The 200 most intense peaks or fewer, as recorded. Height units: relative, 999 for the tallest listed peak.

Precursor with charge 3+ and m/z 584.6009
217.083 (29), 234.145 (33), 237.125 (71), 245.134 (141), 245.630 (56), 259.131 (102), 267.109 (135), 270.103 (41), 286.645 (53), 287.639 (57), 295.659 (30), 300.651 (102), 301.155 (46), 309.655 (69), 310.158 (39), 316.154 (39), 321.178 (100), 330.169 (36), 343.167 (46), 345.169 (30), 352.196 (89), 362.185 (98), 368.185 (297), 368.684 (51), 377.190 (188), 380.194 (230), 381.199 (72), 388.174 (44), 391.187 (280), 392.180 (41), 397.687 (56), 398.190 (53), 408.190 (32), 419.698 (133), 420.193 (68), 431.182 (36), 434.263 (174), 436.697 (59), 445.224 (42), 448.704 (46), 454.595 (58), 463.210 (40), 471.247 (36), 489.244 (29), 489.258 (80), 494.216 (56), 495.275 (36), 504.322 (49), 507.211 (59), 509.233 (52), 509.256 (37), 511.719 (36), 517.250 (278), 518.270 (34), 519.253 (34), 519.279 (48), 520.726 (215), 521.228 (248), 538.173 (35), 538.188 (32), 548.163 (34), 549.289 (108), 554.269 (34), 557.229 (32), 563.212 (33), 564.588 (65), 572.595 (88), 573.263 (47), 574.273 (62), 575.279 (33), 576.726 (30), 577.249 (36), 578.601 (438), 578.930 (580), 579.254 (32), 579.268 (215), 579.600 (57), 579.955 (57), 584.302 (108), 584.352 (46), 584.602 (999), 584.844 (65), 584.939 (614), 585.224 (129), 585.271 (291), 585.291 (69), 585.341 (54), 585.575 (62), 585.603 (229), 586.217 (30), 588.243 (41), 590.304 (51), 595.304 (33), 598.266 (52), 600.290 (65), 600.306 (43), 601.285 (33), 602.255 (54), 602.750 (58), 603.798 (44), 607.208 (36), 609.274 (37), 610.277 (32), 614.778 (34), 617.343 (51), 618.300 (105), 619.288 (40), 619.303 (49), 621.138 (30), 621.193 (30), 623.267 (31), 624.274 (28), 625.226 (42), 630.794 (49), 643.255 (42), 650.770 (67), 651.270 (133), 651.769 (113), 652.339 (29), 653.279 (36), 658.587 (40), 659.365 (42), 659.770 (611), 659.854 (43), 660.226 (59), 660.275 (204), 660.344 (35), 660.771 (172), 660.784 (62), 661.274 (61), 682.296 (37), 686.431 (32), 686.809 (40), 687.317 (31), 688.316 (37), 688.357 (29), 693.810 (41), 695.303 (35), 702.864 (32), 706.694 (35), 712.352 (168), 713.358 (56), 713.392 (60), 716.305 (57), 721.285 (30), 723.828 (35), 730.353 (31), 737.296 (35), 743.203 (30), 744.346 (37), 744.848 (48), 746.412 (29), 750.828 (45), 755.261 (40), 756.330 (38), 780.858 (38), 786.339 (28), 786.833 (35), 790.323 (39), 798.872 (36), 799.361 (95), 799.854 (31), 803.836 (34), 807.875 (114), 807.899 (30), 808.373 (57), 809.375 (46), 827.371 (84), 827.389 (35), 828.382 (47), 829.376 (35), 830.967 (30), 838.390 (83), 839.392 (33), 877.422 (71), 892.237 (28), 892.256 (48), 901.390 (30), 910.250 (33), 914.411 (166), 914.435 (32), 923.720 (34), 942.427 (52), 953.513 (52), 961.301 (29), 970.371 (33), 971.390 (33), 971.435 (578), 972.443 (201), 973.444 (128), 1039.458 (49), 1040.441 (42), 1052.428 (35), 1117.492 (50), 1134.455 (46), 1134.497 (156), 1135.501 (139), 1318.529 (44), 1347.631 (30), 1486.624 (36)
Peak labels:
- y2 +SK, 234.15
- y3 +S, 321.18
- y4 +L, 434.26
- y5 +D, 549.29
- y6 +Y, 712.35
- y7 +D, 827.37
- y8 +S, 914.41
- y9 +G, 971.44
- y10 +Y, 1134.50
- y12^2 +HT, 686.81
- y14^2 +EL, 807.88
- b2 +HE, 267.11
- b3 +L, 380.19
- b4 +H, 517.25
- b4^2, 259.13
- b5 +T, 618.30
- b5^2, 309.66
- b6^2 +Y, 391.19
- b7 +G, 838.39
- b7^2, 419.70
- b8^2 +S, 463.21
- b9 +D, 1040.44
- b9^2, 520.73
- b10^2 +Y, 602.26
- b11 +D, 1318.53
- b11^2, 659.77
- b12^2 +L, 716.31
- y8-18^2, 448.70
- y10-17, 1117.49
- y11-18^2, 609.27
- y14-18^2, 798.87
- y14-17^2, 799.36
- b3-18, 362.19
- b5-18, 600.29
- b5-18^2, 300.65
- b9-18^2, 511.72
- b11-18^2, 650.77
- b13-18^2, 750.83
- a3, 352.20
- a4, 489.26
- a5, 590.30
- precursor-18^3, 578.60
- precursor-17^3, 578.93
- precursor^3, 584.60
- int YDL, 392.18
- int DYDL, 507.21
- b5-18^2 iso1, 301.16
- b5^2 iso1, 310.16
- b3 iso1, 381.20
- b9^2 iso1, 521.23
- precursor-17^3 iso1, 579.27
- precursor-17^3 iso2, 579.60
- precursor^3 iso1, 584.94
- precursor^3 iso2, 585.27
- b5 iso1, 619.30
- b11^2 iso1, 660.28
- b11^2 iso2, 660.77
- b11^2 iso3, 661.27
- y12^2 iso1, 687.32
- y6 iso1, 713.36
- y14^2 iso1, 808.37
- b7 iso1, 839.39
- y9 iso1, 972.44
- y9 iso2, 973.44
- y10 iso1, 1135.50
Best match: HELHTYGSDYDLSSK
Chance of being right: 0.99
Chemical formula: C76H110N20O28
Calculated monoisotopic mass: 1750.7798 Da
Backbone bonds with an ion: 13 of 14
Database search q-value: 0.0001
Observed mass: 1750.781 Da
Order not fixed by the main ion series: S14-K15

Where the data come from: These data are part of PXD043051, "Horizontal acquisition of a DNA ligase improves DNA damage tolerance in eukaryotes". organism=Adineta vaga. The enzyme used for digestion was trypsin. MS instrument: timsTOF Pro.